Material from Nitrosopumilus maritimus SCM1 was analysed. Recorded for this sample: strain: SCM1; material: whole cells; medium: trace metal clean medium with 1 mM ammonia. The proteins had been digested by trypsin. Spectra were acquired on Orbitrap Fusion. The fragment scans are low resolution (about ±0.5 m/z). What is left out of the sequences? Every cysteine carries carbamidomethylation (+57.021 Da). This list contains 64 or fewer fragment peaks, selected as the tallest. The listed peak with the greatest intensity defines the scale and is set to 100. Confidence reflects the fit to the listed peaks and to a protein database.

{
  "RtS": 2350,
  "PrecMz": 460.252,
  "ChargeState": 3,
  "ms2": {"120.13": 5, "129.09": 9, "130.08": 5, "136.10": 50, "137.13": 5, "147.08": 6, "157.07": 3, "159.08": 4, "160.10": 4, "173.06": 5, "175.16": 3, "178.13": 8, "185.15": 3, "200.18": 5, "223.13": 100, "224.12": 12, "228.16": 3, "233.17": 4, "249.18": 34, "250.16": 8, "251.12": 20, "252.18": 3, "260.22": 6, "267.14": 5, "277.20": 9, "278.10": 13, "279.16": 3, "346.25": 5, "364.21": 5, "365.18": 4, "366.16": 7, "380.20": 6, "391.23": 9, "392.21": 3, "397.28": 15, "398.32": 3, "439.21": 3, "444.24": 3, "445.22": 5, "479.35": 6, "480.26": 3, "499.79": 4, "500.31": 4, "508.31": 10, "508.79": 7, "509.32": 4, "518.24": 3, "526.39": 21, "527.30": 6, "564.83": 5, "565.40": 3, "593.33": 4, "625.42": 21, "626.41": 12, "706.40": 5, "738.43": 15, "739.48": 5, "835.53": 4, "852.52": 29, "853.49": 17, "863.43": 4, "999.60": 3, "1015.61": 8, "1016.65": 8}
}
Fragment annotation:
147.08	y1
260.22	y2
397.28	y3
526.39	y4
625.42	y5
738.43	y6
852.52	y7
1015.61	y8
564.83	y9²⁺
251.12	b2
364.21	b3
129.09	y1-H2O
233.17	b2-H2O
346.25	b3-H2O
223.13	a2
508.31	y8²⁺ or y4-H2O
136.10	imm. Y
398.32	y3 13C
626.41	y5 13C
739.48	y6 13C
Likeliest peptide: SYIYNLVEHLK
Match confidence: 99%
Species: Nitrosopumilus maritimus; Neutral mass: 1377.734 Da; Order not fixed by the main ion series: S1-Y2